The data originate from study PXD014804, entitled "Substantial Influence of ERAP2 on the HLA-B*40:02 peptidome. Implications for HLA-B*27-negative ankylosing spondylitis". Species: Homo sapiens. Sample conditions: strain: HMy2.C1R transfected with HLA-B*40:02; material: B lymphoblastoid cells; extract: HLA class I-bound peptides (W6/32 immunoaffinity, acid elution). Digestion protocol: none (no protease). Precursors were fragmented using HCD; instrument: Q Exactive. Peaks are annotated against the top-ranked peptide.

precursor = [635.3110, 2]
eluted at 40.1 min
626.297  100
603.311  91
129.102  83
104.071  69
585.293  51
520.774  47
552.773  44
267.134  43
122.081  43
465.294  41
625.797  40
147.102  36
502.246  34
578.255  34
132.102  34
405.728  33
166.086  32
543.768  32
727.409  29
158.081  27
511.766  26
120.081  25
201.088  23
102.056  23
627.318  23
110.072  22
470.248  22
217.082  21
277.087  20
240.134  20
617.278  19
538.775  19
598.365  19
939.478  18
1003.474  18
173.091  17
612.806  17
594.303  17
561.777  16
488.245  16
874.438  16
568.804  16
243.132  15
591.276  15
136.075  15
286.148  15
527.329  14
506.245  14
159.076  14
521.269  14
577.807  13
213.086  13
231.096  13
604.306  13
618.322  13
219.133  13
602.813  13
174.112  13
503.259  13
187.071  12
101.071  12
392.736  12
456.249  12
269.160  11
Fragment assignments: y1 +F = 166.086 | y2 +T = 267.134 | b2 +RE = 286.148 | b4 +KL = 527.329 | b5 +A = 598.365 | b6 +E = 727.409 | b7 +M(ox) = 874.438 | b8(2+) +E = 502.246 | b9(2+) +T = 552.773 | b9-18(2+) = 543.768 | prec-64(2+) = 603.311 | prec-18(2+) = 626.297 | immonium E = 102.056 | immonium F = 120.081
Call: REKLAEM(ox)ETF
Posterior probability: 99%
Modifications: oxidation on M7; Calculated mass: 1268.6071 Da; Protein: Ceramide transfer protein (CERT1, Q9Y5P4); Residues: 158-167; Species: Homo sapiens; Precursor neutral mass: 1268.607 Da